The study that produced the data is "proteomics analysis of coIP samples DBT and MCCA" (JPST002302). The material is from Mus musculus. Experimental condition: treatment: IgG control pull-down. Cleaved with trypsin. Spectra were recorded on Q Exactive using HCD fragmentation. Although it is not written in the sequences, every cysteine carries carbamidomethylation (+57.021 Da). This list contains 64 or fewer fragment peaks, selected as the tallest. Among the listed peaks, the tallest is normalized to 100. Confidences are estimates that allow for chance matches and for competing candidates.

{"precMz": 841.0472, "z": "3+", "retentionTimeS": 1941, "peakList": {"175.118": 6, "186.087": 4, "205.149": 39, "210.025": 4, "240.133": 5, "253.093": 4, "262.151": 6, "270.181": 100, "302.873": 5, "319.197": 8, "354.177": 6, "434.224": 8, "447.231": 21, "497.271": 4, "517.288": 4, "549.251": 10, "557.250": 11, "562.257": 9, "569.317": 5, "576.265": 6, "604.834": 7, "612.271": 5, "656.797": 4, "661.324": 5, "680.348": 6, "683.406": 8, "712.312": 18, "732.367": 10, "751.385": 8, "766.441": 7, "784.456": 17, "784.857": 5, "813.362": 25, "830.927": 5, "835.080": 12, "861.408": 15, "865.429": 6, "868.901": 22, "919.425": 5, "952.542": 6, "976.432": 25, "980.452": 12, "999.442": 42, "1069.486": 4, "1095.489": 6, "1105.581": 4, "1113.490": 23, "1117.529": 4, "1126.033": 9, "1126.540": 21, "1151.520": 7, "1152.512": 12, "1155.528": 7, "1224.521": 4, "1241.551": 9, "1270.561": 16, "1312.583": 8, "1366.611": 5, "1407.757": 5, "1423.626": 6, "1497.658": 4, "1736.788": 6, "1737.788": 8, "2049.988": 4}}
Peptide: AFK[Carbamyl]QYANDNGVDGVWTYDDATK [0.40] or [Carbamyl]-AFKQYANDNGVDGVWTYDDATK [0.30] or other [0.30]
The fragments leave the site open.
Measured neutral mass: 2520.120 Da
What each peak is for the first candidate:
m/z 319.20: y3
m/z 434.22: y4
m/z 549.25: y5
m/z 712.31: y6
m/z 813.36: y7
m/z 999.44: y8
m/z 1155.53: y10
m/z 1270.56: y11
m/z 1095.49: b9
m/z 1152.51: b10
m/z 1366.61: b12
m/z 1423.63: b13